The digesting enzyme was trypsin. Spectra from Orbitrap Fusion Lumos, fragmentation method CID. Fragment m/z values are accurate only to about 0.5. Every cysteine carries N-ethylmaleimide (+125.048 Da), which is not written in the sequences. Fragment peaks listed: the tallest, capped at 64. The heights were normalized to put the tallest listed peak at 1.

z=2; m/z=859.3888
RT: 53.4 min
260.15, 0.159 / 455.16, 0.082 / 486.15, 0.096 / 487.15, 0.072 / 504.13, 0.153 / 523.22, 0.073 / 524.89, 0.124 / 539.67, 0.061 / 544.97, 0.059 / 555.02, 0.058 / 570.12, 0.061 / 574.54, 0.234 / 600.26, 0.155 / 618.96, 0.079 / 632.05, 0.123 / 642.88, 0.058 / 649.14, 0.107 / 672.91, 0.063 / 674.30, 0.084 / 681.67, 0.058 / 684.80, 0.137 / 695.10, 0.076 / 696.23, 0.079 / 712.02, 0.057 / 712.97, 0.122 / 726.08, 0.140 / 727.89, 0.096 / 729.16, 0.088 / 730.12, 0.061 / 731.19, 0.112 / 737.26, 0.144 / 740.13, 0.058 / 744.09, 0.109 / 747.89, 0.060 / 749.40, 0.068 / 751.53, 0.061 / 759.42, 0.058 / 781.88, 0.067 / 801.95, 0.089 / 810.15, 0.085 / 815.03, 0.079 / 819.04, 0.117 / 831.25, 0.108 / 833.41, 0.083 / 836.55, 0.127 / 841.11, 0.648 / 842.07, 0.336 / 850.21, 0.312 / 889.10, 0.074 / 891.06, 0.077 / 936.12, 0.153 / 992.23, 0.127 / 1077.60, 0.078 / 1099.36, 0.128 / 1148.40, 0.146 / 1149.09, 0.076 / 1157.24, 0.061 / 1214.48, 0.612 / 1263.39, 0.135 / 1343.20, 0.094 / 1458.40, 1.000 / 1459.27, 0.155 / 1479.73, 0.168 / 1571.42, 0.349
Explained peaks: y2 260.15, b3 455.16, y4-H2O 486.15, y4 504.13, b4 570.12, y9²⁺ 574.54, y5 618.96, y10²⁺ 632.05, b5 726.08, precursor-H2O²⁺ 850.21, b7 936.12, y8 992.23, b8 1099.36, y9 1148.40, b9 1214.48, y10 1263.39, b10 1343.20, b11 1458.40, b11 iso1 1459.27, b12 1571.42
Proposed peptide: CPEDRPIYDEDLK
Probability: 99%
Other possibilities: n/a
Theoretical neutral mass: 1716.7665 Da
Explained intensity: 48%
Backbone bonds with an ion: 9 of 12
Protein: Mucin-2 (Muc2, Q80Z19)
Position in protein: 1165-1177
Protein's organism: Mus musculus
Observed mass: 1716.763 Da
Stretches of unproven order: C1-E3, P6-I7